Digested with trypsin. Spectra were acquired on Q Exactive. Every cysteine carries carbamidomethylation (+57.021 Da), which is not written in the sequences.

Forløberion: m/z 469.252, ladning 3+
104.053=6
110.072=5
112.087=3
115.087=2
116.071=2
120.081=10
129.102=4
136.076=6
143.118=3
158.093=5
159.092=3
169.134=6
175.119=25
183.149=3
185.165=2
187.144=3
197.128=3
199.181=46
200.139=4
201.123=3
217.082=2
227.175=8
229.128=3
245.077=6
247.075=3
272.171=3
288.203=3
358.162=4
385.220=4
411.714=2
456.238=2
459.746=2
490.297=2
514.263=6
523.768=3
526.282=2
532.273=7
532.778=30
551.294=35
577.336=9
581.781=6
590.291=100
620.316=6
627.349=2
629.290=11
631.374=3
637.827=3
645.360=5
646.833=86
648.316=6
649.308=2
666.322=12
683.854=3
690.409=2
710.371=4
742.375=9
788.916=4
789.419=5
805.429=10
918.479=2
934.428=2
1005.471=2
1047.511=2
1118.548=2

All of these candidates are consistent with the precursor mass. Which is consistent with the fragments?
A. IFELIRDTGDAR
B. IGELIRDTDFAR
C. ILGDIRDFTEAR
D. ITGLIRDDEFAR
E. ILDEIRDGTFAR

Answer: E

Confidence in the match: almost certain
Ion assignments:
| m/z | ion |
|---|---|
| 112.087 | immonium R-NH3 |
| 120.081 | immonium F |
| 158.093 | y(1)-NH3 |
| 175.119 | y(1) |
| 199.181 | a(2) |
| 217.082 | int DE-CO |
| 227.175 | b(2) |
| 229.128 | y(2)-NH3 |
| 245.077 | int DE |
| 358.162 | int LDE |
| 385.220 | int IRD |
| 411.714 | y(7)++ |
| 459.746 | y(8)-NH3++ |
| 514.263 | int DEIR |
| 523.768 | y(9)-H2O++ |
| 532.778 | y(9)++ |
| 551.294 | y(5) |
| 581.781 | y(10)-NH3++ |
| 590.291 | y(10)++ |
| 637.827 | y(11)-H2O++ |
| 646.833 | y(11)++ |
| 648.316 | y(6)-H2O |
| 666.322 | y(6) |
| 918.479 | y(8)-NH3 |